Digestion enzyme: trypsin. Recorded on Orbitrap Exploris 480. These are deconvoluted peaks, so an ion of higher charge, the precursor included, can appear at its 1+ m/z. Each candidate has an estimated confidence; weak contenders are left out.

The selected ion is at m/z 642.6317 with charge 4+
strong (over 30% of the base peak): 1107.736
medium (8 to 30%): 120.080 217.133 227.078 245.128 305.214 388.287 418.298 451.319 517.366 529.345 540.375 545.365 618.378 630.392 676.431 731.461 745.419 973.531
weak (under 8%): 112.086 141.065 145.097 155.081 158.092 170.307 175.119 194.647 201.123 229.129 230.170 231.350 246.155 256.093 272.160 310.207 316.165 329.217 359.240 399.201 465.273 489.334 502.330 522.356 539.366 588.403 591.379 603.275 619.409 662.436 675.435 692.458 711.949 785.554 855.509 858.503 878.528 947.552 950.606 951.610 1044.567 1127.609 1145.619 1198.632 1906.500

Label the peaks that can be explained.
m/z 175.119: y1
m/z 246.155: y2
m/z 359.240: y3
m/z 529.345: y5
m/z 630.392: y6
m/z 745.419: y7
m/z 858.503: y8
m/z 973.531: y9
m/z 1044.567: y10
m/z 1145.619: y11
m/z 418.298: b1
m/z 517.366: b2
m/z 588.403: b3
m/z 675.435: b4
m/z 1107.736: b5
m/z 676.431: b7^2
m/z 711.949: b8^2
m/z 855.509: b11^2
m/z 158.092: y1-NH3
m/z 229.129: y2-NH3
m/z 1127.609: y11-H2O
m/z 1198.632: y12-H2O
m/z 545.365: b5-H2O^2
m/z 217.133: internal-PF-CO
m/z 245.128: internal-PF
m/z 272.160: internal-TGL
m/z 316.165: internal-PFA
m/z 591.379: internal-ASK(+304.21)
m/z 603.275: internal-PFATAD
m/z 112.086: immonium R-NH3
m/z 120.080: immonium F
m/z 305.214: intact tag

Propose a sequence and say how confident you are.
(+304.21)-LVASK(+304.21)PFATADLDTGLIAR (confidence 0.99)

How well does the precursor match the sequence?
m/z (calc) = 642.6318; error = -0.1 ppm.

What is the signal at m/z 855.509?
mz=855.509; ion=b11^2; description=the first 11 residues (LVASKPFATAD), charge 2+

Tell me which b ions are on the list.
b1, b2, b3, b4, b5, b7, b8 and b11.